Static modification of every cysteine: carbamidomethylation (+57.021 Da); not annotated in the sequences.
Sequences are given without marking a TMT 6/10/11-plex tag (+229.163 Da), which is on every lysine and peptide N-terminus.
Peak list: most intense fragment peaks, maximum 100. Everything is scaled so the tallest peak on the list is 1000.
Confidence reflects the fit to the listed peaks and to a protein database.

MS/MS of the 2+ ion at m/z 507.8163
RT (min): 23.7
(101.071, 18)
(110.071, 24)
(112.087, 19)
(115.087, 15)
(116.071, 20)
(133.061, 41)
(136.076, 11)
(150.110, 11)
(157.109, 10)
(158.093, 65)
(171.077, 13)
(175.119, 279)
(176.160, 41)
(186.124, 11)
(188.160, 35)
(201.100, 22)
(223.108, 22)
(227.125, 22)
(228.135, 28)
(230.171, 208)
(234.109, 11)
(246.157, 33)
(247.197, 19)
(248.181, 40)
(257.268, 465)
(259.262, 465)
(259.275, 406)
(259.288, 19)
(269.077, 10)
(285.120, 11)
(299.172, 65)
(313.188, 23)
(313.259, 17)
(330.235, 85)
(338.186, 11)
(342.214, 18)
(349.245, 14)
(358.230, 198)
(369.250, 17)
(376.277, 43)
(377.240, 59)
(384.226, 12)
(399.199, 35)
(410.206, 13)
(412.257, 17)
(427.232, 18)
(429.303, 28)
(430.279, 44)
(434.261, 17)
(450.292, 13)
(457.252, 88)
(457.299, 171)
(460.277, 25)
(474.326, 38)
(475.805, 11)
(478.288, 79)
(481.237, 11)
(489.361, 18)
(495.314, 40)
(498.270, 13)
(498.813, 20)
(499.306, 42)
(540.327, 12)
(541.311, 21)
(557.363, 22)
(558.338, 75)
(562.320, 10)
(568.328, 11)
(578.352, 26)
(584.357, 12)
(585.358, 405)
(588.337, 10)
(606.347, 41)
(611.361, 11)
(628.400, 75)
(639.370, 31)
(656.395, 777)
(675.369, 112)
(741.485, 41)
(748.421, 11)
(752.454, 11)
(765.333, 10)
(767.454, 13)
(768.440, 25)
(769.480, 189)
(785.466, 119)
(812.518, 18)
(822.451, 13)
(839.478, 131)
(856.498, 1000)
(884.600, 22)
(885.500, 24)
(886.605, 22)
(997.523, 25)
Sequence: QVQAIAR, very high
Precursor error: -0.4 ppm | Intensity explained: 43% | Backbone bonds with an ion: 6 of 6 | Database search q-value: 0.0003 | Species: Bacillus subtilis | Stretches of unproven order: none
Peak labels: 175.119 y_1, 246.157 y_2, 430.279 y_4, 558.338 y_5, 358.230 b_1, 457.299 b_2, 585.358 b_3, 656.395 b_4, 769.480 b_5, 157.109 y_1-18, 158.093 y_1-17, 342.214 y_3-17, 541.311 y_5-17, 568.328 b_3-17, 639.370 b_4-17, 752.454 b_5-17, 330.235 a_1, 429.303 a_2, 557.363 a_3, 628.400 a_4, 741.485 a_5, 498.813 precursor-18^2+, 499.306 precursor-17^2+, 299.172 internal VQA, 313.188 internal QAI, 384.226 internal QAIA, 412.257 internal VQAI, 101.071 imm Q, 112.087 imm R-17, 230.171 intact tag

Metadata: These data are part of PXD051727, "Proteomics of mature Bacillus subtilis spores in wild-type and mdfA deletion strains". The sample is from Bacillus subtilis PY79. Sample details: strain: PY79; material: mature spores; extract: high pH reversed-phase peptide fraction; fraction: 4. Digest: trypsin. The instrument used was Orbitrap Fusion.